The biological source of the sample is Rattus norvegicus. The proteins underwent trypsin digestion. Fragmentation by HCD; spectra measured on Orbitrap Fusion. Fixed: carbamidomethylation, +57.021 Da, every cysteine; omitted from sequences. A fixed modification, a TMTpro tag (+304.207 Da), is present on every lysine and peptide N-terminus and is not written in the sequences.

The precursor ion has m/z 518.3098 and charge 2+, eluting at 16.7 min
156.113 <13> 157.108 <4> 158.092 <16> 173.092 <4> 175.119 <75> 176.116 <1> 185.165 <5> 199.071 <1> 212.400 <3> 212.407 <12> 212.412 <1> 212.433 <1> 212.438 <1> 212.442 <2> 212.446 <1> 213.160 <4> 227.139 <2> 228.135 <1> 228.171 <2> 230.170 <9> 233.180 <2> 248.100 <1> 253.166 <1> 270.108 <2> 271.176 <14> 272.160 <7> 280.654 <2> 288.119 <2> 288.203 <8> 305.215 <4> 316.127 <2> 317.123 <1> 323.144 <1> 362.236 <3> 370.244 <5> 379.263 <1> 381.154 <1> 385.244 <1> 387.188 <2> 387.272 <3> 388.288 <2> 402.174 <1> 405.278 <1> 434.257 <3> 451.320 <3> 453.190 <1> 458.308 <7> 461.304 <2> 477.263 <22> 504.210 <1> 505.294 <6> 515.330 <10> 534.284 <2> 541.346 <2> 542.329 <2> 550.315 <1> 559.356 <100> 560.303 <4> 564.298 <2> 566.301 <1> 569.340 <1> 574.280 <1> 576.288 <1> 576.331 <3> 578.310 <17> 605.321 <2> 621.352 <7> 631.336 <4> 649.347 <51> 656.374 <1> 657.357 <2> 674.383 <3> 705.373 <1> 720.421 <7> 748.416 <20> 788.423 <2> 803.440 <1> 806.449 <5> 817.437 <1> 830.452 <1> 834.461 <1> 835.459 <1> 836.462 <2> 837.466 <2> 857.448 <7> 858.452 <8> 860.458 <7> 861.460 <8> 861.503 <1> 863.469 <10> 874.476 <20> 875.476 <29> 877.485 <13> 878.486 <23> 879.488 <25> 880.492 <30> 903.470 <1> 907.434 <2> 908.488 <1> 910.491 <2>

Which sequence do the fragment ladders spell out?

The precursor ion (m/z 518.3098, charge 2+) has a neutral mass of 1034.605 Da.

y series | from C-terminus | start H2O + H+ (19.018):
y1 175.119: +156.101 = R
y2 288.203: +113.084 = L/I
y3 387.272: +99.069 = V
y4 458.308: +71.036 = A
y5 559.356: +101.048 = T
y6 674.383: +115.027 = D
End of the y ladder to MH+: 361.23 = G with the terminal +304.21

b fragments, read from the N-terminus, starting with one proton (1.007):
b1 362.236: +361.229 = G with the terminal +304.21
b2 477.263: +115.027 = D
b3 578.310: +101.047 = T
b4 649.347: +71.037 = A
b5 748.416: +99.069 = V
b6 861.503: +113.087 = L/I
Remaining mass between the last b ion and MH+ - H2O: 156.10 = R

Peptide matched to the spectrum: GDTAVLR, computed mass 1034.604 Da. Note that the steps do not separate L from I.

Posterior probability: 99%
Labelled peaks: y1+ +R (175.119); y2+ +L (288.203); y3+ +V (387.272); y4+ +A (458.308); y5+ +T (559.356); y6+ +D (674.383); b1+ +G (362.236); b2+ +D (477.263); b3+ +T (578.310); b4+ +A (649.347); b5+ +V (748.416); b6+ +L (861.503); y1-H2O+ (157.108); y1-NH3+ (158.092); y2-NH3+ (271.176); y3-NH3+ (370.244); y5-H2O+ (541.346); y5-NH3+ (542.329); y6-H2O+ (656.374); y6-NH3+ (657.357); b3-H2O+ (560.303); b4-H2O+ (631.336); a3+ (550.315); a4+ (621.352); a5+ (720.421); TA internal (173.092); VL-CO internal (185.165); VL internal (213.160); DTA-H2O internal (270.108); TAV internal (272.160); DTA internal (288.119); TAVL internal (385.244); DTAV internal (387.188); cleaved tag (305.215)